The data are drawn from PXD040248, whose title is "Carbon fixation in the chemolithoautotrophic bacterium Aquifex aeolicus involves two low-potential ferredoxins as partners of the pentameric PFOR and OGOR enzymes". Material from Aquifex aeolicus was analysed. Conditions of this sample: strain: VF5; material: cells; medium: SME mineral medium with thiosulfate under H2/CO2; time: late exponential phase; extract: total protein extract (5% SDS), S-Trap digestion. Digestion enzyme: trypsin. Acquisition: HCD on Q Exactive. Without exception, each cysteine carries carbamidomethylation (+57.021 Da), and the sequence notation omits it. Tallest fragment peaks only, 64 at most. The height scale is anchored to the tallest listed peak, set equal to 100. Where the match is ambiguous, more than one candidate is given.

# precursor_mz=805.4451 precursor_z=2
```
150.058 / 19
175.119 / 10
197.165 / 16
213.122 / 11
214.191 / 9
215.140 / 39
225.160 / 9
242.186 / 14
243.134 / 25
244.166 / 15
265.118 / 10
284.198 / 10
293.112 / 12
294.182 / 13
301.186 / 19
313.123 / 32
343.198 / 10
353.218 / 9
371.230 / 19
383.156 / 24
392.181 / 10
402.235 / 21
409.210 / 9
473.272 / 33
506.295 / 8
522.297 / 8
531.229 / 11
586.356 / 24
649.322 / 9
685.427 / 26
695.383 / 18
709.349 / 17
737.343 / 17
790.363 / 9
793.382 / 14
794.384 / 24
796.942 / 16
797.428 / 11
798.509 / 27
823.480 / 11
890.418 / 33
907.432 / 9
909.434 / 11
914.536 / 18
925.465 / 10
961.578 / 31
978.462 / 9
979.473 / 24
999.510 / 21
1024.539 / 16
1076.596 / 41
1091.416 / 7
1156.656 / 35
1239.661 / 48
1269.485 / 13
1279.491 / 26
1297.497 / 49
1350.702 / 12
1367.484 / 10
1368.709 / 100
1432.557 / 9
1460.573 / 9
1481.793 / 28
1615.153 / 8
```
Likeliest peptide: KIEYDYLVIATGPK
How sure: almost certain, 99%
Modifications: none
Calculated mass: 1608.8763 Da
Share of listed intensity explained: 55%
Cleavages seen: 12 of 13
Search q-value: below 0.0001
From protein: Sulfide-quinone reductase (sqr, O67931)
Protein's organism: Aquifex aeolicus
Ion assignments: 1368.709 y12, 1239.661 y11, 1076.596 y10, 215.140 internal IE-CO, 473.272 y5, 961.578 y9, 1481.793 y13, 798.509 y8, 685.427 y7, 243.134 internal IE, 586.356 y6, 794.384 b6-H2O, 402.235 y4, 301.186 y3, 371.230 b3, 796.942 precursor-NH3²⁺, 1024.539 b8, 244.166 y2, 242.186 b2, 293.112 internal EY, 1350.702 y12-H2O, 284.198 internal VIA, 925.465 b7, 392.181 internal DYL, 343.198 internal IATG, 265.118 internal EY-CO, 225.160 b2-NH3, 214.191 a2, 353.218 b3-H2O, 649.322 b5